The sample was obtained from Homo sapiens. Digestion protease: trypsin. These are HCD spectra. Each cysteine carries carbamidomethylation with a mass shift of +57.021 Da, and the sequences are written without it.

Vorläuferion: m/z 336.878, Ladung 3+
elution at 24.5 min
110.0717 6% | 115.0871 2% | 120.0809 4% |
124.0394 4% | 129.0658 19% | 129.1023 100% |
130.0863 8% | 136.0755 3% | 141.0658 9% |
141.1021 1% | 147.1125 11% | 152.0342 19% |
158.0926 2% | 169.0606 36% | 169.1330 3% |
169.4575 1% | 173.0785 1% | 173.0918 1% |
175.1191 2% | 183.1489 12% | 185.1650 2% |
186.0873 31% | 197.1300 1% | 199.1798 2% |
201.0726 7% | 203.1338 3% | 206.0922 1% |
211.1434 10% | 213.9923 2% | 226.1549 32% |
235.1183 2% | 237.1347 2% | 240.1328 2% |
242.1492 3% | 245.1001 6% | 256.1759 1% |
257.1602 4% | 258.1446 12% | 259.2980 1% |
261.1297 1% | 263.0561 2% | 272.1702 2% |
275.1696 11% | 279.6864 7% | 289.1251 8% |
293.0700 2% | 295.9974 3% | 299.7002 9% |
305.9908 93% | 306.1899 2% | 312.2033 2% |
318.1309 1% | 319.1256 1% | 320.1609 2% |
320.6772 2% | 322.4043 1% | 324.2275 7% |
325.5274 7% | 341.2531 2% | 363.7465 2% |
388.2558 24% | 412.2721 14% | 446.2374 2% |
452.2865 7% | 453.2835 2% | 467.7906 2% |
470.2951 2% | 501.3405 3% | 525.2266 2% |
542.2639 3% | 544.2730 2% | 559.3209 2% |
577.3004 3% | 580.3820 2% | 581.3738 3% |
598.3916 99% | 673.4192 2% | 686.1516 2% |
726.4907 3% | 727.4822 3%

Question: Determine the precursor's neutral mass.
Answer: In daltons, 1007.612, from (m/z − 1.00728) × 3.

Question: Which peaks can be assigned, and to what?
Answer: y1-H2O at 129.10, y1-NH3 at 130.09, y1 at 147.11, a2 at 158.09, b2-NH3 at 169.06, b2 at 186.09, y2-H2O at 257.16, y2-NH3 at 258.14, y2 at 275.17, y5²⁺ at 299.70, internal PIL at 324.23, y6²⁺ at 363.75, y3 at 388.26, y7²⁺ at 412.27, internal PILQ at 452.29, y8-NH3²⁺ at 467.79, y4 at 501.34, y5 at 598.39, y6 at 726.49

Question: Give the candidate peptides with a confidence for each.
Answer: GQPKPILQK
Estimated confidence: 99%

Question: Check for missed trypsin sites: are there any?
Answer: No, none.

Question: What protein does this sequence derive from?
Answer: Adenomatous polyposis coli protein (APC, P25054), residues 1921 to 1929.

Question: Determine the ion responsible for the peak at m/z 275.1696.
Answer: The ion y2 accounts for m/z 275.1696: the last 2 residues (QK), charge 1+.

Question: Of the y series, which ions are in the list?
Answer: y1, y2, y3, y4, y5, y6 and y7.